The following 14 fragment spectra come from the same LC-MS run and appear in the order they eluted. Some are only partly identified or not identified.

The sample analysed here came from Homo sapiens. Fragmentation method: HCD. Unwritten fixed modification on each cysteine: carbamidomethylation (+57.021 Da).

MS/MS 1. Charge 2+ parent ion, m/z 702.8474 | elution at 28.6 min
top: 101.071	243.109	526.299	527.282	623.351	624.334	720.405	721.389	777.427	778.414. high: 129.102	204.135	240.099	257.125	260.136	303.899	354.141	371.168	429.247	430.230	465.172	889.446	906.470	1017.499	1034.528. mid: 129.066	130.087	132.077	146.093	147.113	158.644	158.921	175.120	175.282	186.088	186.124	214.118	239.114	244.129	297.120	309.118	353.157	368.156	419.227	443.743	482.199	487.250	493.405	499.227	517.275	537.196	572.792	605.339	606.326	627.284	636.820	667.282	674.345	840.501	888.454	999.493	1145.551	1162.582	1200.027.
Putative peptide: GGQQQQGPPPPQ(+0.98)GK
Assignment confidence: 0.90
Alternatives: GGQQQQ(+0.98)GPPPPQGK, probability 0.05
These differ only in where the modification sits.
Chemical formula: C59H93N19O21
Peak identities (top candidate): 147.113 [y1+]; 204.135 [y2+]; 430.230 [y4+]; 527.282 [y5+]; 624.334 [y6+]; 721.389 [y7+]; 778.414 [y8+]; 906.470 [y9+]; 1034.528 [y10+]; 1162.582 [y11+]; 674.345 [y13++]; 243.109 [b3+]; 371.168 [b4+]; 499.227 [b5+]; 627.284 [b6+]; 129.102 [y1-H2O+]; 130.087 [y1-NH3+]; 186.124 [y2-H2O+]; 889.446 [y9-NH3+]; 1017.499 [y10-NH3+]; 1145.551 [y11-NH3+]; 353.157 [b4-H2O+]; 354.141 [b4-NH3+]; 482.199 [b5-NH3+]; 667.282 [b7-NH3+]; 186.088 [internal GQ]; 257.125 [internal QQ]; 101.071 [immonium Q]

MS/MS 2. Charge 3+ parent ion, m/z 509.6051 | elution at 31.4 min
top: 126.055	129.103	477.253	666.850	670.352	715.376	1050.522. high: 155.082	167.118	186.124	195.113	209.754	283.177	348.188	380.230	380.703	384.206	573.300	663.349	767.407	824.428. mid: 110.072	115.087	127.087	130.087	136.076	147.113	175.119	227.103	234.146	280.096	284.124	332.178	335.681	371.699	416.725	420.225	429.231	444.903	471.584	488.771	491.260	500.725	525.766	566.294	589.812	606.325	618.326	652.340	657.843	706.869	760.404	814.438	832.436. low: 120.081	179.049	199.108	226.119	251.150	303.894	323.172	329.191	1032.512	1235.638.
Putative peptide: PPPGKPQ(+0.98)GPPPQGGSK
Assignment confidence: 0.99
Chemical formula: C68H107N19O21
Peak identities: 147.113 [y1+]; 234.146 [y2+]; 348.188 [y4+]; 573.300 [y6+]; 670.352 [y7+]; 335.681 [y7++]; 767.407 [y8+]; 384.206 [y8++]; 824.428 [y9+]; 1050.522 [y11+]; 525.766 [y11++]; 589.812 [y12++]; 1235.638 [y13+]; 618.326 [y13++]; 666.850 [y14++]; 444.903 [y14+++]; 715.376 [y15++]; 477.253 [y15+++]; 195.113 [b2+]; 760.404 [b8+]; 380.703 [b8++]; 429.231 [b9++]; 129.103 [y1-H2O+]; 130.087 [y1-NH3+]; 652.340 [y7-H2O+]; 1032.512 [y11-H2O+]; 657.843 [y14-H2O++]; 706.869 [y15-NH3++]; 371.699 [b8-H2O++]; 420.225 [b9-H2O++]; 167.118 [a2+]; 127.087 [internal PG-CO]; 155.082 [internal PG]; 186.124 [internal GK]; 199.108 [internal PQ(+0.98)-CO]; 226.119 [internal PQ]; 227.103 [internal PQ(+0.98)]; 283.177 [internal PGK]; 284.124 [internal PQ(+0.98)G]; 323.172 [internal PPQ]; 380.230 [internal PPGK]; 566.294 [internal PGKPQ(+0.98)G]; 606.325 [internal PPGKPQ(+0.98)]

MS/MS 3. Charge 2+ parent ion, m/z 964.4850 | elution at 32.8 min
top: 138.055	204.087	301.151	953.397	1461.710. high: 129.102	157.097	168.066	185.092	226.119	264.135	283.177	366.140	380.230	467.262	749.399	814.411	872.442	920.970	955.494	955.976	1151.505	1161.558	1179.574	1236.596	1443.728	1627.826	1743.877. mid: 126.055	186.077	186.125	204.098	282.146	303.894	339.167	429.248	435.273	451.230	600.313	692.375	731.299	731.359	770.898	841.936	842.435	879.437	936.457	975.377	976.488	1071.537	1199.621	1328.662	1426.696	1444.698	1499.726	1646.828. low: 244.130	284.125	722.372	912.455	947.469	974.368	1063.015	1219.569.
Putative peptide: SPPGKPQGPPQQEGNKPQG
Assignment confidence: 0.99
Chemical formula: C82H130N26O28
Peak identities: 204.098 [y2+]; 301.151 [y3+]; 429.248 [y4+]; 600.313 [y6+]; 1179.574 [y11+]; 1236.596 [y12+]; 1461.710 [y14+]; 731.359 [y14++]; 1646.828 [y16+]; 1743.877 [y17+]; 872.442 [y17++]; 920.970 [y18++]; 185.092 [b2+]; 282.146 [b3+]; 339.167 [b4+]; 467.262 [b5+]; 692.375 [b7+]; 749.399 [b8+]; 1199.621 [b12+]; 1328.662 [b13+]; 1499.726 [b15+]; 1627.826 [b16+]; 814.411 [b16++]; 284.125 [y3-NH3+]; 1161.558 [y11-H2O+]; 1219.569 [y12-NH3+]; 1444.698 [y14-NH3+]; 912.455 [y18-NH3++]; 264.135 [b3-H2O+]; 157.097 [a2+]; 955.976 [p-NH3++]; 186.125 [internal GK]; 226.119 [internal PQ]; 283.177 [internal PGK]; 380.230 [internal PPGK]; 451.230 [internal PPQQ]

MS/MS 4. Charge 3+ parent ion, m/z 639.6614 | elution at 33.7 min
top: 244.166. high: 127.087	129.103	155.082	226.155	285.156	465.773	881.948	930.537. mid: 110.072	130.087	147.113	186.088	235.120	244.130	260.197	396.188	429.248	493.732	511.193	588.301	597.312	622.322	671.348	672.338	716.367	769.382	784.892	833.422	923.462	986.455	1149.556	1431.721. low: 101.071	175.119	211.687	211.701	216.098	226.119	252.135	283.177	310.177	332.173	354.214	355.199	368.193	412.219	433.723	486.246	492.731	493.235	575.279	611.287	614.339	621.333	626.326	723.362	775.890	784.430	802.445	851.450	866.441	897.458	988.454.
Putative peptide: GPPPHPGKPEGPPPQEGNK
Assignment confidence: 0.99
Chemical formula: C85H129N25O26
Peak identities: 147.113 [y1+]; 575.279 [y5+]; 672.338 [y6+]; 769.382 [y7+]; 866.441 [y8+]; 433.723 [y8++]; 923.462 [y9+]; 1149.556 [y11+]; 1431.721 [y14+]; 716.367 [y14++]; 784.892 [y15++]; 833.422 [y16++]; 881.948 [y17++]; 588.301 [y17+++]; 155.082 [b2+]; 252.135 [b3+]; 486.246 [b5+]; 129.103 [y1-H2O+]; 130.087 [y1-NH3+]; 244.130 [y2-NH3+]; 775.890 [y15-H2O++]; 127.087 [a2+]; 283.177 [internal PGK]; 332.173 [internal PPH]; 355.199 [internal KPE]; 412.219 [internal GKPE]; 614.339 [internal PPHPGK]; 101.071 [immonium Q]; 110.072 [immonium H]

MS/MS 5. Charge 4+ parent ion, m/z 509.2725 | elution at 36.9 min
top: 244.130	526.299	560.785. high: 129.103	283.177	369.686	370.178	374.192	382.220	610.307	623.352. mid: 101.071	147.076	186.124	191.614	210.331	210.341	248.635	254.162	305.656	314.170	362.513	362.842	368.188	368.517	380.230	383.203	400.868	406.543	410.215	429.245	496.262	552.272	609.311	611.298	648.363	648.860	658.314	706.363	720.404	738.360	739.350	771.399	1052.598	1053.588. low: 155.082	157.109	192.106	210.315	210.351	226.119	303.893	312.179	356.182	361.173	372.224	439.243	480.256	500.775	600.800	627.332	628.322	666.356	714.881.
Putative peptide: RPQGGNQ(+0.98)PQRPPPPPGKPQ
Assignment confidence: 0.75
Alternatives: RPQGGNQPQ(+0.98)RPPPPPGKPQ, probability 0.25
These differ only in where the modification sits.
Peak identities (top candidate): 147.076 [y1+]; 244.130 [y2+]; 372.224 [y3+]; 429.245 [y4+]; 526.299 [y5+]; 623.352 [y6+]; 312.179 [y6++]; 720.404 [y7+]; 648.363 [y12++]; 254.162 [b2+]; 382.220 [b3+]; 191.614 [b3++]; 439.243 [b4+]; 496.262 [b5+]; 248.635 [b5++]; 610.307 [b6+]; 305.656 [b6++]; 739.350 [b7+]; 370.178 [b7++]; 560.785 [b10++]; 374.192 [b10+++]; 609.311 [b11++]; 406.543 [b11+++]; 706.363 [b13++]; 226.119 [y2-H2O+]; 1053.588 [y10-NH3+]; 361.173 [b7-H2O++]; 552.272 [b10-NH3++]; 600.800 [b11-NH3++]; 155.082 [internal PG]; 186.124 [internal GK]; 283.177 [internal PGK]; 380.230 [internal PPGK]; 101.071 [immonium Q]

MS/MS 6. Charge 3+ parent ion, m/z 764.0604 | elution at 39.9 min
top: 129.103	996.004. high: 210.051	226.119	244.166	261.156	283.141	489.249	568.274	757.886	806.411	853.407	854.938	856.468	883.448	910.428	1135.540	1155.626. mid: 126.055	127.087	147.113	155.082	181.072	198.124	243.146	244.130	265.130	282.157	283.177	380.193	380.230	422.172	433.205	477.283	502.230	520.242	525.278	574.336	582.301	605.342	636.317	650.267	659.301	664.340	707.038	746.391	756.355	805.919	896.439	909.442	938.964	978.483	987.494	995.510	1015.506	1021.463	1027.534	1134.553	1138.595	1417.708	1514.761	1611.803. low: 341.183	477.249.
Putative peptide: GNKPQGPPPPGKPQGPPPQ(+0.98)GDNK
Assignment confidence: 0.99
Chemical formula: C100H156N30O32
Peak identities: 147.113 [y1+]; 261.156 [y2+]; 433.205 [y4+]; 659.301 [y6+]; 756.355 [y7+]; 853.407 [y8+]; 910.428 [y9+]; 1135.540 [y11+]; 568.274 [y11++]; 1417.708 [y14+]; 1514.761 [y15+]; 757.886 [y15++]; 1611.803 [y16+]; 806.411 [y16++]; 854.938 [y17++]; 883.448 [y18++]; 996.004 [y20++]; 664.340 [y20+++]; 707.038 [y21+++]; 525.278 [b5+]; 582.301 [b6+]; 1027.534 [b11+]; 1155.626 [b12+]; 1015.506 [b21++]; 129.103 [y1-H2O+]; 243.146 [y2-H2O+]; 244.130 [y2-NH3+]; 1021.463 [y10-NH3+]; 938.964 [y19-NH3++]; 987.494 [y20-NH3++]; 282.157 [b3-H2O+]; 283.141 [b3-NH3+]; 380.193 [b4-NH3+]; 477.249 [b10-NH3++]; 1138.595 [b12-NH3+]; 127.087 [internal GP-CO]; 155.082 [internal GP]; 198.124 [internal PQ-CO]; 226.119 [internal PQ]; 283.177 [internal PGK]; 380.230 [internal PPGK]; 477.283 [internal PPPGK]; 574.336 [internal PPPPGK]; 605.342 [internal PPGKPQ]

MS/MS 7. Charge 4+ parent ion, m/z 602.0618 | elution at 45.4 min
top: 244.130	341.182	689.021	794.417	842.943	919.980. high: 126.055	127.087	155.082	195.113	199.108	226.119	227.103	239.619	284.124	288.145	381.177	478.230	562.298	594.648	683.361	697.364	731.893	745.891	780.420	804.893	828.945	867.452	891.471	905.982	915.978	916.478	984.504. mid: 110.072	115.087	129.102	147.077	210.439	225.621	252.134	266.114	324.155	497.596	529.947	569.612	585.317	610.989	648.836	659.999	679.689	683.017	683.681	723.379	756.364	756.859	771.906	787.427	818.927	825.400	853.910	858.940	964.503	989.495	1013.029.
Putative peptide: PQ(+0.98)GPPPPPQGGRPHRPPQGQPPQ
Assignment confidence: 0.90
Chemical formula: C106H161N35O30
Peak identities: 147.077 [y1+]; 244.130 [y2+]; 341.182 [y3+]; 818.927 [y15++]; 867.452 [y16++]; 915.978 [y17++]; 610.989 [y17+++]; 964.503 [y18++]; 1013.029 [y19++]; 227.103 [b2+]; 284.124 [b3+]; 381.177 [b4+]; 478.230 [b5+]; 689.021 [b20+++]; 226.119 [y2-H2O+]; 324.155 [y3-NH3+]; 858.940 [y16-NH3++]; 266.114 [b3-H2O+]; 199.108 [a2+]; 252.134 [internal GPP]; 110.072 [immonium H]; 916.478 [y17++ isotope]

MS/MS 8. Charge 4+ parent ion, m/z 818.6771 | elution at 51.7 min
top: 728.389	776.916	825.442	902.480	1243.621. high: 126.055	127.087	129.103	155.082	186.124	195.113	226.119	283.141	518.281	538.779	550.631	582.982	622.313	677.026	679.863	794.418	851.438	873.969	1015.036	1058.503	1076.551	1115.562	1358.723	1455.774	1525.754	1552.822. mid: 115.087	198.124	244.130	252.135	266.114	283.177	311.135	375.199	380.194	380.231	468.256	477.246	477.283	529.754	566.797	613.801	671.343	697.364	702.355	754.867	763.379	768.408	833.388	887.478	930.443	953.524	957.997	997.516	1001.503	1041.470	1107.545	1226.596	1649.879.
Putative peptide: GKPQGPPPQGGNQPQGPPPPPGKPQGPPPQGGNK
Assignment confidence: 0.99
Chemical formula: C144H223N45O43
Peak identities: 375.199 [y4+]; 252.135 [y5++]; 697.364 [y7+]; 794.418 [y8+]; 851.438 [y9+]; 1076.551 [y11+]; 538.779 [y11++]; 1358.723 [y14+]; 679.863 [y14++]; 1455.774 [y15+]; 728.389 [y15++]; 1552.822 [y16+]; 776.916 [y16++]; 518.281 [y16+++]; 1649.879 [y17+]; 825.442 [y17++]; 550.631 [y17+++]; 873.969 [y18++]; 582.982 [y18+++]; 902.480 [y19++]; 1015.036 [y21++]; 677.026 [y21+++]; 186.124 [b2+]; 283.177 [b3+]; 468.256 [b5+]; 887.478 [b9+]; 1115.562 [b12+]; 1243.621 [b13+]; 622.313 [b13++]; 1525.754 [b16+]; 763.379 [b16++]; 129.103 [y1-H2O+]; 244.130 [y2-NH3+]; 768.408 [y16-NH3++]; 957.997 [y20-NH3++]; 226.119 [b5-NH3++]; 1226.596 [b13-NH3+]; 613.801 [b13-NH3++]; 754.867 [b16-NH3++]; 127.087 [internal GP-CO]; 155.082 [internal GP]; 195.113 [internal PP]; 283.141 [internal PQG]; 380.194 [internal PQGP]; 380.231 [internal PPGK]; 477.246 [internal PQGPP]; 477.283 [internal PPPGK]

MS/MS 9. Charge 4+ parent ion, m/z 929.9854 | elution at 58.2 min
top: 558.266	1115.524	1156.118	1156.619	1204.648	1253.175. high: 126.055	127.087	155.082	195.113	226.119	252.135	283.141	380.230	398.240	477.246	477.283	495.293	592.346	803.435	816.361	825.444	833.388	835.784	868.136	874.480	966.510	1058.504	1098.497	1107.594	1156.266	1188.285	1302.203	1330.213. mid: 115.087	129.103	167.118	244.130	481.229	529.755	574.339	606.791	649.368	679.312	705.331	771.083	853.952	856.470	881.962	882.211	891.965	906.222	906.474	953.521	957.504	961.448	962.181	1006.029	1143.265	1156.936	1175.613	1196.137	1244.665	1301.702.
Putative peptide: GPPPQGGNQPQGPPPPPGKPQGPPPQGGNKPQGPPPPGK
Assignment confidence: 0.90
Alternatives: PGPPQGGNQPQGPPPPPGKPQGPPPQGGNKPQGPPPPGK, probability 0.10
The peaks leave doubt about the order of one residue pair.
Chemical formula: C166H254N50O48
Peak identities (top candidate): 398.240 [y4+]; 495.293 [y5+]; 592.346 [y6+]; 649.368 [y7+]; 874.480 [y9+]; 825.444 [y17++]; 853.952 [y18++]; 966.510 [y20++]; 1107.594 [y23++]; 1156.118 [y24++]; 771.083 [y24+++]; 1204.648 [y25++]; 803.435 [y25+++]; 1253.175 [y26++]; 835.784 [y26+++]; 1301.702 [y27++]; 868.136 [y27+++]; 1330.213 [y28++]; 962.181 [y30+++]; 1188.285 [y37+++]; 155.082 [b2+]; 252.135 [b3+]; 477.246 [b5+]; 705.331 [b8+]; 833.388 [b9+]; 1058.504 [b11+]; 1115.524 [b12+]; 129.103 [y1-H2O+]; 380.230 [y4-H2O+]; 1156.619 [y12-NH3+]; 1196.137 [y25-NH3++]; 1244.665 [y26-NH3++]; 816.361 [b9-NH3+]; 1098.497 [b12-NH3+]; 127.087 [a2+]; 167.118 [internal PP-CO]; 195.113 [internal PP]; 226.119 [internal PQ]; 283.141 [internal PQG]; 477.283 [internal PPPGK]; 574.339 [internal PPPPGK]; 1302.203 [y27++ isotope]

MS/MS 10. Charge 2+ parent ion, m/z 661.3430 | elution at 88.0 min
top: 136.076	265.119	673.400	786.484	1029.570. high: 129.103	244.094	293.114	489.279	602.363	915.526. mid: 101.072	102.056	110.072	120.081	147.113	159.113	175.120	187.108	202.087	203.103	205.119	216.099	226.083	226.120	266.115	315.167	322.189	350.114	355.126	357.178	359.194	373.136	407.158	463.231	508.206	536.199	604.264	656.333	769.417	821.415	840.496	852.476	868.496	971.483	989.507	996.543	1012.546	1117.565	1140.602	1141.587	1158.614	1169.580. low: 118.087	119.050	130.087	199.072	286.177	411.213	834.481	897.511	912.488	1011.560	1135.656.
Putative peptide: YENELALRQSV
Assignment confidence: 0.99
Chemical formula: C57H92N16O20
Peak identities: 118.087 [y1+]; 205.119 [y2+]; 489.279 [y4+]; 602.363 [y5+]; 673.400 [y6+]; 786.484 [y7+]; 915.526 [y8+]; 1029.570 [y9+]; 1158.614 [y10+]; 293.114 [b2+]; 407.158 [b3+]; 536.199 [b4+]; 989.507 [b8+]; 1117.565 [b9+]; 187.108 [y2-H2O+]; 315.167 [y3-H2O+]; 897.511 [y8-H2O+]; 1011.560 [y9-H2O+]; 1012.546 [y9-NH3+]; 1140.602 [y10-H2O+]; 1141.587 [y10-NH3+]; 265.119 [a2+]; 508.206 [a4+]; 216.099 [internal QS]; 226.083 [internal EN-H2O]; 244.094 [internal EN]; 355.126 [internal ENE-H2O]; 357.178 [internal NEL]; 373.136 [internal ENE]; 101.072 [immonium Q]; 102.056 [immonium E]; 136.076 [immonium Y]

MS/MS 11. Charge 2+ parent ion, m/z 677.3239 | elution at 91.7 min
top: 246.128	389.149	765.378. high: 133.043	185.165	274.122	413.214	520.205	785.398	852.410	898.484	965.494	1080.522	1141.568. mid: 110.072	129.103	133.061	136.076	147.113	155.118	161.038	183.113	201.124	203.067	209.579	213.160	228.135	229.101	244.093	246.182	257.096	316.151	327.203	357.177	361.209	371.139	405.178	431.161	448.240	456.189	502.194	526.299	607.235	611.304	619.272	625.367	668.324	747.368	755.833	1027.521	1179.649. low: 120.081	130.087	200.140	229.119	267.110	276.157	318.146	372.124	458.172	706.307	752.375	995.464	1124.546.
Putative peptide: CLDLSPGYSDVK
Assignment confidence: 0.99
Chemical formula: C58H92N14O21S
Peak identities: 147.113 [y1+]; 246.182 [y2+]; 361.209 [y3+]; 448.240 [y4+]; 611.304 [y5+]; 668.324 [y6+]; 765.378 [y7+]; 852.410 [y8+]; 965.494 [y9+]; 1080.522 [y10+]; 274.122 [b2+]; 389.149 [b3+]; 129.103 [y1-H2O+]; 130.087 [y1-NH3+]; 747.368 [y7-H2O+]; 371.139 [b3-H2O+]; 133.043 [a1+]; 246.128 [a2+]; 183.113 [internal LS-H2O]; 201.124 [internal LS]; 203.067 [internal SD]; 229.119 [internal LD]; 316.151 [internal DLS]; 318.146 [internal PGY]; 405.178 [internal SPGY]; 520.205 [internal PGYSD]; 619.272 [internal PGYSDV]; 136.076 [immonium Y]

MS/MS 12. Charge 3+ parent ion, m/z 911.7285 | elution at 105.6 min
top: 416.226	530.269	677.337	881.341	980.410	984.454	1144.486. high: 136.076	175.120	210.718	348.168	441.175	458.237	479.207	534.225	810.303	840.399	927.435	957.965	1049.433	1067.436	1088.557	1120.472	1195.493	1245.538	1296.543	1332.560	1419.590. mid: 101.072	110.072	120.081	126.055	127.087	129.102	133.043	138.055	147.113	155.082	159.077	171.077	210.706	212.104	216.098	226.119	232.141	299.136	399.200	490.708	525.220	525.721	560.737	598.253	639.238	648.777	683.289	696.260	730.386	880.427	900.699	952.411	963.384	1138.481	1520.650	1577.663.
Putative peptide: INHMCGNAVSAGTSSTCGSYFNPGSR picked at isotope +1
Assignment confidence: 0.80
Alternatives: INHMCGN(+0.98)AVSAGTSSTCGSYFNPGSR, probability 0.05
Peak identities (top candidate): 175.120 [y1+]; 416.226 [y4+]; 530.269 [y5+]; 677.337 [y6+]; 840.399 [y7+]; 927.435 [y8+]; 984.454 [y9+]; 1144.486 [y10+]; 1245.538 [y11+]; 1332.560 [y12+]; 1419.590 [y13+]; 1520.650 [y14+]; 1577.663 [y15+]; 399.200 [y4-NH3+]; 348.168 [b3-NH3+]; 479.207 [b4-NH3+]; 639.238 [b5-NH3+]; 696.260 [b6-NH3+]; 810.303 [b7-NH3+]; 881.341 [b8-NH3+]; 441.175 [b8-NH3++]; 980.410 [b9-NH3+]; 490.708 [b9-NH3++]; 1067.436 [b10-NH3+]; 534.225 [b10-NH3++]; 1138.481 [b11-NH3+]; 1195.493 [b12-NH3+]; 598.253 [b12-NH3++]; 1296.543 [b13-NH3+]; 648.777 [b13-NH3++]; 127.087 [internal PG-CO]; 155.082 [internal PG]; 159.077 [internal SA]; 212.104 [internal NP]; 216.098 [internal SAG]; 110.072 [immonium H]; 120.081 [immonium F]; 133.043 [immonium C(cam)]; 136.076 [immonium Y]

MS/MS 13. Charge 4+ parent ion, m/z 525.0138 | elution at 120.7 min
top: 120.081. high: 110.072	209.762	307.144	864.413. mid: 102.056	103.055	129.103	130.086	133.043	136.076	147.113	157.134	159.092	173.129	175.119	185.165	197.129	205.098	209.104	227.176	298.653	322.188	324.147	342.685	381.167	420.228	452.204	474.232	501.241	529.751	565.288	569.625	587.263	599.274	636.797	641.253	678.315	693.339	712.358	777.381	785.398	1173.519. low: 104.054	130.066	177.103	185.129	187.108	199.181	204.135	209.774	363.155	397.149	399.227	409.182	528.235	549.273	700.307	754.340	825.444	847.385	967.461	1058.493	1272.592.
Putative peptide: FGWHAIIVDGHSVEELCK
Assignment confidence: 0.99
Chemical formula: C95H141N25O27S
Peak identities: 147.113 [y1+]; 307.144 [y2+]; 420.228 [y3+]; 549.273 [y4+]; 678.315 [y5+]; 777.381 [y6+]; 864.413 [y7+]; 501.241 [y8++]; 1058.493 [y9+]; 529.751 [y9++]; 1173.519 [y10+]; 587.263 [y10++]; 1272.592 [y11+]; 636.797 [y11++]; 693.339 [y12++]; 785.398 [y14++]; 569.625 [y15+++]; 205.098 [b2+]; 528.235 [b4+]; 599.274 [b5+]; 712.358 [b6+]; 825.444 [b7+]; 129.103 [y1-H2O+]; 130.086 [y1-NH3+]; 847.385 [y7-NH3+]; 177.103 [a2+]; 157.134 [internal AI-CO]; 185.129 [internal AI]; 187.108 [internal SV]; 199.181 [internal II-CO]; 209.104 [internal HA]; 227.176 [internal II]; 322.188 [internal HAI]; 324.147 [internal WH]; 381.167 [internal GWH]; 397.149 [internal DGHS]; 409.182 [internal VDGH]; 452.204 [internal GWHA]; 102.056 [immonium E]; 110.072 [immonium H]; 120.081 [immonium F]; 133.043 [immonium C(cam)]; 159.092 [immonium W]

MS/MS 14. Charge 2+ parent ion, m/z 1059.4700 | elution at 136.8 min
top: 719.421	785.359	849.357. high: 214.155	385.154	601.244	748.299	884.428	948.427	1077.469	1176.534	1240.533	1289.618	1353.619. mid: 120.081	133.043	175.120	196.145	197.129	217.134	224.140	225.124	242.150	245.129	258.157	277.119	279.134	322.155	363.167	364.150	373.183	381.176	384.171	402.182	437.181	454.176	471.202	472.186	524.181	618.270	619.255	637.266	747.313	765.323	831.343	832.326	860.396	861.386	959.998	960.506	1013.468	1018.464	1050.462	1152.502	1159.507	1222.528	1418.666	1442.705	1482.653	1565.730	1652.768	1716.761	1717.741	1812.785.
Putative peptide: QLCSFEIYEVPWEDRM(+15.99)
Assignment confidence: 0.99
Chemical formula: C94H136N22O30S2
Peak identities: 322.155 [y2+]; 437.181 [y3+]; 849.357 [y6+]; 948.427 [y7+]; 1077.469 [y8+]; 1240.533 [y9+]; 1353.619 [y10+]; 1482.653 [y11+]; 1716.761 [y13+]; 242.150 [b2+]; 402.182 [b3+]; 765.323 [b6+]; 258.157 [y2-CH4SO+]; 373.183 [y3-CH4SO+]; 785.359 [y6-CH4SO+]; 831.343 [y6-H2O+]; 832.326 [y6-NH3+]; 884.428 [y7-CH4SO+]; 1013.468 [y8-CH4SO+]; 1176.534 [y9-CH4SO+]; 1222.528 [y9-H2O+]; 1289.618 [y10-CH4SO+]; 1418.666 [y11-CH4SO+]; 1565.730 [y12-CH4SO+]; 1652.768 [y13-CH4SO+]; 1812.785 [y14-CH4SO+]; 224.140 [b2-H2O+]; 225.124 [b2-NH3+]; 384.171 [b3-H2O+]; 385.154 [b3-NH3+]; 471.202 [b4-H2O+]; 472.186 [b4-NH3+]; 618.270 [b5-H2O+]; 619.255 [b5-NH3+]; 747.313 [b6-H2O+]; 748.299 [b6-NH3+]; 860.396 [b7-H2O+]; 861.386 [b7-NH3+]; 1152.502 [b9-H2O+]; 214.155 [a2+]; 1050.462 [p-H2O++]; 197.129 [internal VP]; 277.119 [internal FE]; 364.150 [internal SFE]; 524.181 [internal CSFE]; 120.081 [immonium F]; 133.043 [immonium C(cam)]